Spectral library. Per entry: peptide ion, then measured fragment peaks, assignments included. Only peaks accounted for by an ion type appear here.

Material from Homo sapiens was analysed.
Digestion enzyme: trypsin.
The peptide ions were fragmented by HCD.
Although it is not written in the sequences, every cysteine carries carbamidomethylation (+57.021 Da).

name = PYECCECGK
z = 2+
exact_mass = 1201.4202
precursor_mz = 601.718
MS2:
84.045 | 0.08 [E-H2O immonium]; 84.081 | 0.25 [K-NH3 immonium]; 129.102 | 0.51 [y1-H2O];
133.043 | 0.30 [C(cam) immonium]; 136.076 | 0.09 [Y immonium]; 147.113 | 0.26 [y1];
204.135 | 0.11 [y2]; 233.128 | 1.00 [a2]; 261.124 | 0.36 [b2];
364.163 | 0.11 [y3]; 390.169 | 0.08 [b3]; 476.188 | 0.07 [y4-NH3];
813.263 | 0.28 [y6]; 924.296 | 0.21 [y7-H2O]; 942.314 | 0.92 [y7];
1105.370 | 0.45 [y8]
Conf.: 85%

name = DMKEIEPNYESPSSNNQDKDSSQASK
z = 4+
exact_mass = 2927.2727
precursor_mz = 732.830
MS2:
129.103 | 0.13 [y1-H2O]; 136.076 | 0.36 [Y immonium]; 147.114 | 0.04 [y1];
157.098 | 0.05 [int(SP-CO)]; 185.092 | 0.04 [int(SP)]; 212.104 | 0.17 [int(PN)];
219.080 | 0.07 [a2]; 234.145 | 0.08 [y2]; 265.120 | 0.04 [int(YE-CO)];
293.114 | 0.08 [int(YE)]; 305.183 | 0.06 [y3]; 372.179 | 0.04 [int(EIE)];
375.168 | 0.09 [b3]; 479.222 | 0.04 [b8++]; 486.203 | 0.07 [b4-H2O];
487.186 | 0.05 [b4-NH3]; 500.274 | 0.07 [int(KEIE)]; 504.212 | 0.20 [b4];
520.277 | 0.03 [y5]; 531.578 | 0.32 [y15+++]; 560.588 | 0.08 [y16+++];
560.755 | 0.05 [b9++]; 589.304 | 0.03 [a5]; 591.243 | 0.04 [int(PNYES)];
607.309 | 0.09 [y6]; 616.760 | 0.02 [b10-NH3++]; 617.300 | 0.18 [b5];
661.300 | 0.04 [y12++]; 696.307 | 0.02 [y13-NH3++]; 704.822 | 0.11 [y13++];
718.341 | 0.04 [a6]; 722.327 | 0.10 [y7]; 728.323 | 0.24 [y20+++];
746.341 | 0.35 [b6]; 748.339 | 0.32 [y14++]; 787.856 | 0.06 [y15-H2O++];
788.355 | 0.12 [y15-NH3++]; 796.864 | 1.00 [y15++]; 831.378 | 0.06 [y16-H2O++];
831.869 | 0.14 [y16-NH3++]; 840.380 | 0.77 [y16++]; 850.430 | 0.05 [y8];
895.897 | 0.12 [y17-H2O++]; 904.903 | 0.29 [y17++]; 939.423 | 0.02 [b8-H2O];
940.415 | 0.06 [b8-NH3]; 957.439 | 0.29 [b8]; 965.452 | 0.06 [y9];
977.927 | 0.02 [y18-NH3++]; 986.431 | 0.13 [y18++]; 1043.454 | 0.05 [y19++];
1120.500 | 0.05 [b9]
Conf.: 99%